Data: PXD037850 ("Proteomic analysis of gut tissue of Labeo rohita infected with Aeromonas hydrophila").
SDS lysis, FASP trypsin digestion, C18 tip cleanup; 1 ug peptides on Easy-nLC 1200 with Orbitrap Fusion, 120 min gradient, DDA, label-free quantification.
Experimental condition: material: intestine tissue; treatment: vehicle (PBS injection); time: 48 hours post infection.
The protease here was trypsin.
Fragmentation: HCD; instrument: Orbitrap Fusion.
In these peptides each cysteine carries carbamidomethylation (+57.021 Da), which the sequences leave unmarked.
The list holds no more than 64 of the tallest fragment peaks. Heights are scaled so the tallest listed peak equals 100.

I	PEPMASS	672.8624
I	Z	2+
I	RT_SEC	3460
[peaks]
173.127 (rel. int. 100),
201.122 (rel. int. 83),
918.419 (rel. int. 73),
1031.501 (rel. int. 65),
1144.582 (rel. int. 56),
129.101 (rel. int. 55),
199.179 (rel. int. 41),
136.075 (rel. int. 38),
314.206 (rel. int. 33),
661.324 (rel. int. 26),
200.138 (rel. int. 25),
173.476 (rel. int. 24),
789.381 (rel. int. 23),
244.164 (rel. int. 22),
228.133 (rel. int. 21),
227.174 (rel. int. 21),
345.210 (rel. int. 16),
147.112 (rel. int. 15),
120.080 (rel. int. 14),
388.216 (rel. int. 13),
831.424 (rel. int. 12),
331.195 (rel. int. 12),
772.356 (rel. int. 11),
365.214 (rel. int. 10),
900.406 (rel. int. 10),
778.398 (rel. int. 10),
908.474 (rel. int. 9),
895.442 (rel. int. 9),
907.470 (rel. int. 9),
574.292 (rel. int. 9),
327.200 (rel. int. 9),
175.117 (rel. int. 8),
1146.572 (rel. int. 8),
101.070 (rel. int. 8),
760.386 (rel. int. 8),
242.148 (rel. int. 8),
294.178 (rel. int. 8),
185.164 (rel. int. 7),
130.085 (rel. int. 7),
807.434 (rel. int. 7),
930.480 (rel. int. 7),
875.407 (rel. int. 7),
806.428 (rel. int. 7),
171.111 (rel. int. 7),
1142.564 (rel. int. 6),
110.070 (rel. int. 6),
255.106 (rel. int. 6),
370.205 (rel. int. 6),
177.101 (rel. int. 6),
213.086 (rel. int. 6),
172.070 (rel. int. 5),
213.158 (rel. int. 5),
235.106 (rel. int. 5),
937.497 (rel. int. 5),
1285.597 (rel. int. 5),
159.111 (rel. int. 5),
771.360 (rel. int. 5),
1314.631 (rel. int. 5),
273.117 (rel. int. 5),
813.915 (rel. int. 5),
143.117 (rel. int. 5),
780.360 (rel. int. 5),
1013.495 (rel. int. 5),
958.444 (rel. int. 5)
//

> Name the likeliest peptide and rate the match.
{"TVIIEQSWGSPK": 0.99}

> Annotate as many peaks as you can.
mz,ion
101.070,imm. Q
129.101,y1-H2O
130.085,y1-NH3
147.112,y1
173.127,a2
185.164,internal VI-CO
199.179,internal II-CO
201.122,b2
213.158,internal VI
227.174,internal II
244.164,y2
314.206,b3
331.195,y3
370.205,y4-H2O
388.216,y4
574.292,y5
661.324,y6
772.356,y7-NH3
789.381,y7
900.406,y8-H2O
918.419,y8
1013.495,y9-H2O
1031.501,y9
1144.582,y10

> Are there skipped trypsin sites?
None.